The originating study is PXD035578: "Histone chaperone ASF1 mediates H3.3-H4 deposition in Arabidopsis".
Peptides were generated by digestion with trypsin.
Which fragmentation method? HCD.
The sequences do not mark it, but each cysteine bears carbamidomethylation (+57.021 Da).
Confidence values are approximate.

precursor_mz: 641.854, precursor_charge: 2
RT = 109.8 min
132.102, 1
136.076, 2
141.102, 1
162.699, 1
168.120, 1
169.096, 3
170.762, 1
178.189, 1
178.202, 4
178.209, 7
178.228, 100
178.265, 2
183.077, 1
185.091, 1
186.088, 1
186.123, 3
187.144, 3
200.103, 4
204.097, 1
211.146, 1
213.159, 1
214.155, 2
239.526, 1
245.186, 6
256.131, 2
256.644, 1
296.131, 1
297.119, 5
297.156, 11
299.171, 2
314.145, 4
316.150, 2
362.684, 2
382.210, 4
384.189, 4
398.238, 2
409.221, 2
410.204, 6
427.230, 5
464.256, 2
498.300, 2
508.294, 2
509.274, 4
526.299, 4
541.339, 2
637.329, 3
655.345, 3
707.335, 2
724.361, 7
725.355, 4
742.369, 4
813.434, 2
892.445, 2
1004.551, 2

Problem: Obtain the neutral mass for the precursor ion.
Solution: The m/z less the proton mass (1.00728), all multiplied by 2, is 1281.693 Da.

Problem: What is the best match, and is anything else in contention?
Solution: QANLVESPAQLL, probability 0.99

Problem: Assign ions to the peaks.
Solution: {"297.156": "internal-PAQ", "724.361": "b(7)-H2O", "245.186": "y(2)", "410.204": "b(4)-NH3", "297.119": "b(3)-NH3", "427.230": "b(4)", "742.369": "b(7)", "509.274": "b(5)-NH3", "725.355": "b(7)-NH3", "200.103": "b(2)", "384.189": "internal-SPAQ", "526.299": "b(5)", "314.145": "b(3)", "655.345": "b(6)", "637.329": "b(6)-H2O", "508.294": "b(5)-H2O", "498.300": "a(5)", "316.150": "internal-VES", "541.339": "y(5)", "409.221": "b(4)-H2O", "256.131": "internal-SPA", "892.445": "b(9)-H2O", "398.238": "internal-ANLV", "299.171": "internal-ANL", "296.131": "b(3)-H2O", "132.102": "y(1)", "183.077": "b(2)-NH3"}

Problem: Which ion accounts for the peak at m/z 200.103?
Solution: The peak at m/z 200.103 is the ion b(2), which here means the first 2 residues (QA), charge 1+.

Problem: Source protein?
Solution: Protein HIRA (HIRA, Q9LXN4), residues 393 to 404; number of other genes with the same peptide: 1.